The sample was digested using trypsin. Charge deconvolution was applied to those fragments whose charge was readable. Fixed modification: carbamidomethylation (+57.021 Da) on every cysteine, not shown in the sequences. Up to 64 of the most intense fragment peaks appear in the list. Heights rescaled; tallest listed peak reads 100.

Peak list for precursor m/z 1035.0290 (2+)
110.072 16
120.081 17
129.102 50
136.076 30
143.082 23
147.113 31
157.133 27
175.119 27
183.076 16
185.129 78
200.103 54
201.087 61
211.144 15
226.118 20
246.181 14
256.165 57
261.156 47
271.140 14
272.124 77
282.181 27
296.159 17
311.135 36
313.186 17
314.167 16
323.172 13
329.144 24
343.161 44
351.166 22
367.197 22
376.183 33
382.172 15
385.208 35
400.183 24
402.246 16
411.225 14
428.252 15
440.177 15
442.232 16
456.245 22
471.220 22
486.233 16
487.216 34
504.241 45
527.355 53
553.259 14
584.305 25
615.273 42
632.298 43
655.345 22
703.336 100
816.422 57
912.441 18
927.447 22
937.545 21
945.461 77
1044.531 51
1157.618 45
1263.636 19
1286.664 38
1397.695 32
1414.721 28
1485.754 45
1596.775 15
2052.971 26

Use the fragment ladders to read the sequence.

Taking the precursor at m/z 1035.0290 with its charge of 2+, we get a neutral mass of 2068.043 Da.

y ladder, starting at 19.018 for water plus a proton, read from the C-terminus:
y1 147.113: +128.095 = K
y2 261.156: +114.043 = N
y3 376.183: +115.027 = D
y4 504.241: +128.058 = Q
y5 632.298: +128.057 = Q
y6 703.336: +71.038 = A
y7 816.422: +113.086 = L/I
y8 945.461: +129.039 = E
y9 1044.531: +99.070 = V
y10 1157.618: +113.087 = L/I
y11 1286.664: +129.046 = E
y12 1414.721: +128.057 = Q
y13 1485.754: +71.033 = A
From the end of the y ladder to the whole peptide (MH+): 583.30 = an unassigned stretch

b ladder as read from the N-terminus, with a proton (1.007) as the base:
b2 185.129: +184.122 = possibly A + L/I (order not shown)
b3 256.165: +71.036 = A
b4 385.208: +129.043 = E
b5 456.245: +71.037 = A
b6 584.305: +128.060 = Q
b7 655.345: +71.040 = A
b9 912.441: +257.096 = possibly C(+57.02) + P, or E + Q (order not shown)

These singly charged ions give only part of the sequence: [184.122]AEAQAQELVELAQQDNK. Mass does not tell L from I, so L stands for either.

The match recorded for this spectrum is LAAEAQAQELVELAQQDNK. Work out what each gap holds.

- LA: calculated 184.121, observed 184.122
Whole peptide: calculated 2068.044 Da, measured 2068.043.

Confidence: very high, 99%
Ion assignments:
mz,ion
129.102,y1-H2O+
143.082,AA internal
147.113,y1+
157.133,a2+
183.076,AE-H2O internal
185.129,b2+
200.103,AQ internal
201.087,AE internal
256.165,b3+
261.156,y2+
271.140,AQA internal
272.124,AAE internal
311.135,EAQ-H2O internal
313.186,LAQ internal
329.144,EAQ internal
343.161,AAEA internal
367.197,b4-H2O+
376.183,y3+
385.208,b4+
400.183,AEAQ internal
428.252,a5+
442.232,AQEL internal
456.245,b5+
486.233,y4-H2O+
487.216,y4-NH3+
504.241,y4+
584.305,b6+
615.273,y5-NH3+
632.298,y5+
655.345,b7+
703.336,y6+
816.422,y7+
912.441,b9+
927.447,y8-H2O+
945.461,y8+
1044.531,y9+
1157.618,y10+
1286.664,y11+
1397.695,y12-NH3+
1414.721,y12+
1485.754,y13+
1596.775,y14-NH3+